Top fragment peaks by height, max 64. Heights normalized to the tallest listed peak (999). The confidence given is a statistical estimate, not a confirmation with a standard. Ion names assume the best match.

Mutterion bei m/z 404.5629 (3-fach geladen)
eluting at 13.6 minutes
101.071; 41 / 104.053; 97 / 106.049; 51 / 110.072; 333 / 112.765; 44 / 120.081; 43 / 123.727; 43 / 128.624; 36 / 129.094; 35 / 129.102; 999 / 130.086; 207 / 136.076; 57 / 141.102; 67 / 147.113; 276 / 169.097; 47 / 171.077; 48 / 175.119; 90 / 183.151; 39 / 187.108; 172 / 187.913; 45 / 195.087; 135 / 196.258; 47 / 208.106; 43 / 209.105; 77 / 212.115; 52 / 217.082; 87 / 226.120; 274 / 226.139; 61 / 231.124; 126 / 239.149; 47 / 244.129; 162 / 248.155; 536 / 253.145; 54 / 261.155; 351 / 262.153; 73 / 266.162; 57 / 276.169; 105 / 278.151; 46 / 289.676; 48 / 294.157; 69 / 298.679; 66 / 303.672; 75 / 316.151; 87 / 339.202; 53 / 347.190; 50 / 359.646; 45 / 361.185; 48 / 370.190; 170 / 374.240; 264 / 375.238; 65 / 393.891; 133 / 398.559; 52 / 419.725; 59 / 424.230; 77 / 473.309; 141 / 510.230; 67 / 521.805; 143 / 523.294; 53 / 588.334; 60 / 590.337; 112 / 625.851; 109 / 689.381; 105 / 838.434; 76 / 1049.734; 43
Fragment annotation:
110.072,imm H
129.102,y1-H2O
130.086,y1-NH3
147.113,y1
244.129,y2-NH3
253.145,b5-H2O^2
261.155,y2
262.153,b5^2
294.157,int HGV
303.672,b6-H2O^2
316.151,int VTD
361.185,b7-H2O^2
370.190,b7^2
374.240,y3
398.559,precursor-H2O^3
419.725,b8^2
424.230,b4
473.309,y4
523.294,b5
588.334,y5
689.381,y6
838.434,b8
Best match: TKHGVTDVLNK (confident, 99%)
PTMs: none
Formula: C52H90N16O17
Precursor mass error: -0.1 ppm
Share of listed intensity explained: 51%
Bonds covered: 7 of 10
Protein: Lipocalin (LOC106590529, A0A1S3QB59)
Order not shown by the fragments: T1-G4

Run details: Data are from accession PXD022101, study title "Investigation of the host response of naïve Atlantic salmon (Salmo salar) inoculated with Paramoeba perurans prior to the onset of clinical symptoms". Species sampled: Salmo salar. Sample conditions: material: blood serum. Digested with trypsin. Data were collected with HCD fragmentation on Q Exactive.